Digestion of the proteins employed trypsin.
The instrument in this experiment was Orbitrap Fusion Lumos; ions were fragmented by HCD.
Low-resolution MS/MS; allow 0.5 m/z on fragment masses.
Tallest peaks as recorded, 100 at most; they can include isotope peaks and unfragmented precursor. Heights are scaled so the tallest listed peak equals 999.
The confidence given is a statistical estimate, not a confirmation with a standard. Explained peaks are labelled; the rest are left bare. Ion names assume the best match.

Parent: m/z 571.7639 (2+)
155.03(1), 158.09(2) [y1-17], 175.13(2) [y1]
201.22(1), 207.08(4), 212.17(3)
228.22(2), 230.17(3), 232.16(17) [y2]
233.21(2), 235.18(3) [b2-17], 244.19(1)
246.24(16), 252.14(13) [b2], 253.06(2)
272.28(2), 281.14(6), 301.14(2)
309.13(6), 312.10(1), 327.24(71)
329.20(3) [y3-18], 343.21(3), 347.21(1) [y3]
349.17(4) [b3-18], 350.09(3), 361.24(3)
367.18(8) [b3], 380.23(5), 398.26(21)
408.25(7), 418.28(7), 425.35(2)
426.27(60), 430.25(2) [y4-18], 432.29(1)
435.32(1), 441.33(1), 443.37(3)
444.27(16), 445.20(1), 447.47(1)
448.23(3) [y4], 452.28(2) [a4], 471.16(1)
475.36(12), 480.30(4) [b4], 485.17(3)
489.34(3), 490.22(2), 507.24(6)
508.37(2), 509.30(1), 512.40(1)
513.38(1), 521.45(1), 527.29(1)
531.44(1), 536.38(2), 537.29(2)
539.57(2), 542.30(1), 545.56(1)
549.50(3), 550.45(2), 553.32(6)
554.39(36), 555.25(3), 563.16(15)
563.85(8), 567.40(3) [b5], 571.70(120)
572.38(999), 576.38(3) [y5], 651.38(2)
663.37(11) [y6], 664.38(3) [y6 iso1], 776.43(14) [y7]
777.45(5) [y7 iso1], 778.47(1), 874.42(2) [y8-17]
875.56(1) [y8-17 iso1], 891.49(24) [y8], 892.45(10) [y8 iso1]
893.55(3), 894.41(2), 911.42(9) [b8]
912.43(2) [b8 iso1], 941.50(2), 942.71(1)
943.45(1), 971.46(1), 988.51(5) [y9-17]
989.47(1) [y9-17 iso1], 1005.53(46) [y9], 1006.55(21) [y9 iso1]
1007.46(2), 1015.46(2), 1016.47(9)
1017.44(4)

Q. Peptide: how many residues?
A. It contains 10 residues.

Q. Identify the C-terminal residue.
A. Arginine [R].

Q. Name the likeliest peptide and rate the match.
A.
* HNDLSQTDGR 0.99

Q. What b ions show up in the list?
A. b2, b3, b4, b5 and b8.

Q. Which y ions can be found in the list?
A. y1, y2, y3, y4, y5, y6, y7, y8 and y9.

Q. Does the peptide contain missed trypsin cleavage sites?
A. Missed cleavages: none.

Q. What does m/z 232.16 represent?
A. The peak at m/z 232.16 belongs to y2, i.e. the last 2 residues (GR), charge 1+.